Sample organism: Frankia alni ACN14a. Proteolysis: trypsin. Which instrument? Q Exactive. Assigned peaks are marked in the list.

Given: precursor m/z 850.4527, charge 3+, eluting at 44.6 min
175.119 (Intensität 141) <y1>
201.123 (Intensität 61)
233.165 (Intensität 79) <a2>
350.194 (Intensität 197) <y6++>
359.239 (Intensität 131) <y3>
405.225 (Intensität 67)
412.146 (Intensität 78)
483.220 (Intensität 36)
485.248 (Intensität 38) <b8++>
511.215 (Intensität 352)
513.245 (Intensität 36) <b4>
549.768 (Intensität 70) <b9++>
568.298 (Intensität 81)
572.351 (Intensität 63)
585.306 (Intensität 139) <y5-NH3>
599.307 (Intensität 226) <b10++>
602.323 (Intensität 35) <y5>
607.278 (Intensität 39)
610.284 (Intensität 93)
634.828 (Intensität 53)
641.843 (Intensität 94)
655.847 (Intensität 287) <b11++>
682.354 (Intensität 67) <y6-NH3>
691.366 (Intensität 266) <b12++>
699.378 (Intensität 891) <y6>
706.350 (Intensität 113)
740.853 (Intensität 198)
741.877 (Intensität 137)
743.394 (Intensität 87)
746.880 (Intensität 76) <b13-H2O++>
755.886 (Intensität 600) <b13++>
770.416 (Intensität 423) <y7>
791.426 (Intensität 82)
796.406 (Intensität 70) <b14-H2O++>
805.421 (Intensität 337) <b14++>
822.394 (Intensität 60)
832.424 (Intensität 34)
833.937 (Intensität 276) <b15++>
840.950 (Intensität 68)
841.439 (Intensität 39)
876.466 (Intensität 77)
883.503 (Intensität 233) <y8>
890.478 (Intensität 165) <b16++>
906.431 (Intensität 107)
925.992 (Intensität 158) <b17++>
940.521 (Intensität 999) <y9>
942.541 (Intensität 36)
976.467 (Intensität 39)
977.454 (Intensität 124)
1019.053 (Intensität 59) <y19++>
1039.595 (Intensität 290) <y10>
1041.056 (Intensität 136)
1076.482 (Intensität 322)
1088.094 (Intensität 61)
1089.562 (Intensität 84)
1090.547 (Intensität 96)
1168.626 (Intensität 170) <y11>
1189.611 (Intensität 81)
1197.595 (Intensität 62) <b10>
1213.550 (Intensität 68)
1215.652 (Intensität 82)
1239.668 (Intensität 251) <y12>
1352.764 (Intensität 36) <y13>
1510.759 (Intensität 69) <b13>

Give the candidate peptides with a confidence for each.
FLDHGKRDEVIAEVGLAPQDLAR (almost certain, 99%)

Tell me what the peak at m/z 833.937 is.
m/z 833.937 is b15++: the first 15 residues (FLDHGKRDEVIAEVG), charge 2+.

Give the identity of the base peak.
m/z 940.521 is due to y9, that is, the last 9 residues (GLAPQDLAR), charge 1+.